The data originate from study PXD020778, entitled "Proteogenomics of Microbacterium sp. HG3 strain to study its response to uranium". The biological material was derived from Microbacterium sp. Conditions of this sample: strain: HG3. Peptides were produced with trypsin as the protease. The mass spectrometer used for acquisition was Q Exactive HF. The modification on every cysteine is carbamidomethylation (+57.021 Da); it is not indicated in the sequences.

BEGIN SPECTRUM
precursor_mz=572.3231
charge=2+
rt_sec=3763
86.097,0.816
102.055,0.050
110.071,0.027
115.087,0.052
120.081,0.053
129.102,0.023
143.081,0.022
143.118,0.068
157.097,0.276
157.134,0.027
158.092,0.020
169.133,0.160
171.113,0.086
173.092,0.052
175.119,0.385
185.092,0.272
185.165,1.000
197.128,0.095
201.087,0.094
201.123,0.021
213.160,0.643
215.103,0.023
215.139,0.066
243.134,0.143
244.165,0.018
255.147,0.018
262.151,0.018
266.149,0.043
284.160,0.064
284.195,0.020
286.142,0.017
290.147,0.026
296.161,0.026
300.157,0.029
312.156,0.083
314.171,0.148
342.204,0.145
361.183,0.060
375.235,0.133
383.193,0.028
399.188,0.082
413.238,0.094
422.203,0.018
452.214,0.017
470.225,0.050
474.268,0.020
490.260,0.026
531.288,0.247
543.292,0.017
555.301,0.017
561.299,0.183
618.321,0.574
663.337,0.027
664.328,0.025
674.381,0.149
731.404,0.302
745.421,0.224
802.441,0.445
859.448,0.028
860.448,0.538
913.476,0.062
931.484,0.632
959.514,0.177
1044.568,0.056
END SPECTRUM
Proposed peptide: VLEALSGLADR
Estimated confidence: very strong
Close rivals: none
PTMs: none; Explained intensity: 68%; Backbone bonds with an ion: 10 of 10; Observed mass: 1142.632 Da
Fragment annotation: 175.119 (y1); 290.147 (y2); 361.183 (y3); 474.268 (y4); 531.288 (y5); 266.149 (y5++); 618.321 (y6); 731.404 (y7); 802.441 (y8); 931.484 (y9); 1044.568 (y10); 213.160 (b2); 342.204 (b3); 413.238 (b4); 158.092 (y1-NH3); 913.476 (y9-H2O); 185.165 (a2); 143.118 (GL-CO internal); 171.113 (GL internal); 173.092 (EA-CO internal); 201.087 (EA internal); 201.123 (LS internal); 215.139 (LE-CO internal); 243.134 (LE internal); 296.161 (LEA-H2O internal); 300.157 (LAD internal); 314.171 (LEA internal); 86.097 (imm(L/I)); 102.055 (imm(E))